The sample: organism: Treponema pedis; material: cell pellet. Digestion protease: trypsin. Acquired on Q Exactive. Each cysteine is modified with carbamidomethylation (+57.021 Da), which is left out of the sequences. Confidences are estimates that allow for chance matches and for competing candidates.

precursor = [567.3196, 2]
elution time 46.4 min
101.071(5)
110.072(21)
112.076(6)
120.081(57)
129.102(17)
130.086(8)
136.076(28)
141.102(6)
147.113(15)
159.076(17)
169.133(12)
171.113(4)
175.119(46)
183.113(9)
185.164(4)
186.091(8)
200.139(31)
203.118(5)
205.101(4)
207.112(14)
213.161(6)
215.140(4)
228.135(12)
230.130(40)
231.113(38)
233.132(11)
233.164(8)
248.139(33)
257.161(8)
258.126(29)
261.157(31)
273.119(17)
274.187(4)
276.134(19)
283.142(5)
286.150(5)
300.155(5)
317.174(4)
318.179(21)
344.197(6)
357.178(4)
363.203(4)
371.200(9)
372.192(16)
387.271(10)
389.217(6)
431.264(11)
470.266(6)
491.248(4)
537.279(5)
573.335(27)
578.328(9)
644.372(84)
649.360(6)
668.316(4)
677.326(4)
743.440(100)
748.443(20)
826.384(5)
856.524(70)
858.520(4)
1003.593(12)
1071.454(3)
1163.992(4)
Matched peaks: Imm-F = 120.081, y2 = 261.157, y3 = 318.179, y7 = 748.443, y1-H2O = 129.102, b2 = 159.076, b3 = 273.119, y1 = 147.113, y4 = 431.264, y5 = 578.328, y1-NH3 = 130.086
Call: SANLGIFIGNK, firm
Mods: none
Chemical formula: C51H84N14O15
Monoisotopic mass: 1132.6241 Da
Error: +0.5 ppm
Explained intensity: 21%
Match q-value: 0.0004
Neutral mass: 1132.625 Da
Further peaks fit a co-eluting peptide: QFIVAGEIVR, 2+, precursor 566.33. Ions: y1 = 175.119, y2 = 274.187, b2 = 276.134, y3 = 387.271, b3 = 389.217, y5 = 573.335, y6 = 644.372, y7 = 743.440, y8 = 856.524, y9 = 1003.593